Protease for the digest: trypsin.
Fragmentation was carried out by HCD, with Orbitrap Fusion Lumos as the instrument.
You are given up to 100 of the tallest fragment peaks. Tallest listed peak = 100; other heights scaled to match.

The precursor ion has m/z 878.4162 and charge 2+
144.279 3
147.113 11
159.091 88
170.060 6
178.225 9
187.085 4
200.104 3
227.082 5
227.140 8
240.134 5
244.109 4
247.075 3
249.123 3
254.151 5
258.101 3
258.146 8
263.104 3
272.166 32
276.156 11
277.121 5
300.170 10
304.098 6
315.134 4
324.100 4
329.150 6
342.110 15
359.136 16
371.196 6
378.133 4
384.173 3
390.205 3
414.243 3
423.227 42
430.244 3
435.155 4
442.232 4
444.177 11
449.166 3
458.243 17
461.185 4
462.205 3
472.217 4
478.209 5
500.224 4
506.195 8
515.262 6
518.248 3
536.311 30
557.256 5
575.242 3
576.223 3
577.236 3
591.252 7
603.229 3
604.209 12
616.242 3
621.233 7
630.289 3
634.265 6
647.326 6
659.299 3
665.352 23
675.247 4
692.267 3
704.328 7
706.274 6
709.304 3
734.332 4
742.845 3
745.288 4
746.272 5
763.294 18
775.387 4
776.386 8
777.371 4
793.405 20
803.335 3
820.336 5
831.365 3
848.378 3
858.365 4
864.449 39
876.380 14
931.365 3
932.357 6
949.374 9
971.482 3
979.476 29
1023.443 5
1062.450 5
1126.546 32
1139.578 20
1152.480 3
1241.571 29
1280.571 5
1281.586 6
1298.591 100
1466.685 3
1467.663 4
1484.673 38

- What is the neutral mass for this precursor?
  Taking the proton mass 1.00728 off the m/z and then multiplying by 2 gives 1754.818 Da.

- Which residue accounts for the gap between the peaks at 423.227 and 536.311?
  The spacing comes out at 113.084. That corresponds to leucine or isoleucine (L/I), residue mass 113.084.

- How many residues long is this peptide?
  Number of residues: 15.

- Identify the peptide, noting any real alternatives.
  SAIWGDFDAQEIFEK
Estimated confidence: 99%

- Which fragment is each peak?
  * 147.113 = y1
* 159.091 = imm. W
* 200.104 = internal-AQ
* 244.109 = internal-WG
* 249.123 = internal-FE-28
* 254.151 = b3-18
* 258.146 = y2-18
* 263.104 = internal-DF
* 272.166 = b3
* 276.156 = y2
* 277.121 = internal-FE
* 300.170 = internal-IW
* 359.136 = internal-WGD
* 371.196 = internal-QEI
* 378.133 = internal-DFD
* 390.205 = internal-EIF
* 423.227 = y3
* 430.244 = a4
* 435.155 = internal-GDFD
* 442.232 = internal-AQEI
* 444.177 = internal-DAQE
* 449.166 = internal-DFDA
* 458.243 = b4
* 472.217 = internal-IWGD
* 515.262 = b5
* 536.311 = y4
* 630.289 = b6
* 665.352 = y5
* 734.332 = y12-17^2+
* 742.845 = y12^2+
* 776.386 = y6-17
* 793.405 = y6
* 864.449 = y7
* 979.476 = y8
* 1126.546 = y9
* 1241.571 = y10
* 1280.571 = y11-18
* 1298.591 = y11
* 1467.663 = y12-17
* 1484.673 = y12